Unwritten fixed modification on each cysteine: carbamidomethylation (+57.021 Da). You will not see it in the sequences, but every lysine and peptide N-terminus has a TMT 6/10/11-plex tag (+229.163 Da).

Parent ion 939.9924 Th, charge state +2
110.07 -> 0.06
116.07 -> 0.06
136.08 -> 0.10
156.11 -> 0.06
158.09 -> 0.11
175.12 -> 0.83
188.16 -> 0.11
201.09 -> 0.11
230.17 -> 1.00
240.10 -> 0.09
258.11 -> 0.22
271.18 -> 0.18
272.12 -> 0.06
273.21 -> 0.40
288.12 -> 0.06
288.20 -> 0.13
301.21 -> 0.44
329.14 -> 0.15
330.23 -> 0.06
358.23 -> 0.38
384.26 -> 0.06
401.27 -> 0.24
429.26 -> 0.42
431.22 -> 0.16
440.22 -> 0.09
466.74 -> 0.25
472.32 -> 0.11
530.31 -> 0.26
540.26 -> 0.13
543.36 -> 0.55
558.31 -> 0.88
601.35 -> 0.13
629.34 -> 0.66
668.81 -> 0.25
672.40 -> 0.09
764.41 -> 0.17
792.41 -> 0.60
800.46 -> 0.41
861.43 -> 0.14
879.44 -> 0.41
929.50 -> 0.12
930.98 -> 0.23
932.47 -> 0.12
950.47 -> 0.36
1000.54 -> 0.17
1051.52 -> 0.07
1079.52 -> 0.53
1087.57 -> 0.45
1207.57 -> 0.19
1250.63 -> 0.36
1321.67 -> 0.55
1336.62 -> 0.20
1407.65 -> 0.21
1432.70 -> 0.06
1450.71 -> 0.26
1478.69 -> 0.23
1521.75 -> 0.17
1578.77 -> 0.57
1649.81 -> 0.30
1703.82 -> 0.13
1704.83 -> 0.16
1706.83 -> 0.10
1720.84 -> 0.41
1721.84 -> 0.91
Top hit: AGAEAYSAEQEAAILR
Conf.: high, 99%
Other possibilities: none close
PTMs: only the fixed ones; Bonds covered: 15 of 15; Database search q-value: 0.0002; Protein: Guanylate kinase 1 (CHLRE_08g377350v5, A0A2K3DHS7); Location: 623-638; Organism: Chlamydomonas reinhardtii; Order not fixed by the main ion series: none
Annotation:
| m/z | ion |
|---|---|
| 136.08 | immonium Y |
| 158.09 | y1-NH3+ |
| 175.12 | y1+ |
| 201.09 | int. AE |
| 230.17 | tag ion |
| 240.10 | int. EQ-H2O |
| 258.11 | int. EQ |
| 271.18 | y2-NH3+ |
| 272.12 | int. AEA |
| 273.21 | a1+ |
| 288.12 | int. SAE |
| 288.20 | y2+ |
| 301.21 | b1+ |
| 329.14 | int. AEQ |
| 330.23 | a2+ |
| 358.23 | b2+ |
| 384.26 | y3-NH3+ |
| 401.27 | a3+ |
| 429.26 | b3+ |
| 472.32 | y4+ |
| 530.31 | a4+ |
| 543.36 | y5+ |
| 558.31 | b4+ |
| 601.35 | a5+ |
| 629.34 | b5+ |
| 672.40 | y6+ |
| 764.41 | a6+ |
| 792.41 | b6+ |
| 800.46 | y7+ |
| 861.43 | b7-H2O+ |
| 879.44 | b7+ |
| 929.50 | y8+ |
| 930.98 | parent-H2O++ |
| 932.47 | b8-H2O+ |
| 950.47 | b8+ |
| 1000.54 | y9+ |
| 1051.52 | a9+ |
| 1079.52 | b9+ |
| 1087.57 | y10+ |
| 1207.57 | b10+ |
| 1250.63 | y11+ |
| 1321.67 | y12+ |
| 1336.62 | b11+ |
| 1407.65 | b12+ |
| 1432.70 | y13-H2O+ |
| 1450.71 | y13+ |
| 1478.69 | b13+ |
| 1521.75 | y14+ |
| 1578.77 | y15+ |

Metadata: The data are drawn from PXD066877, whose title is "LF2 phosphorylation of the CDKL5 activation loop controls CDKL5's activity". The biological material was derived from Chlamydomonas reinhardtii. Sample details: method: TMT 6-plex, Q Exactive Plus. Protease: trypsin. Ion dissociation was performed by HCD.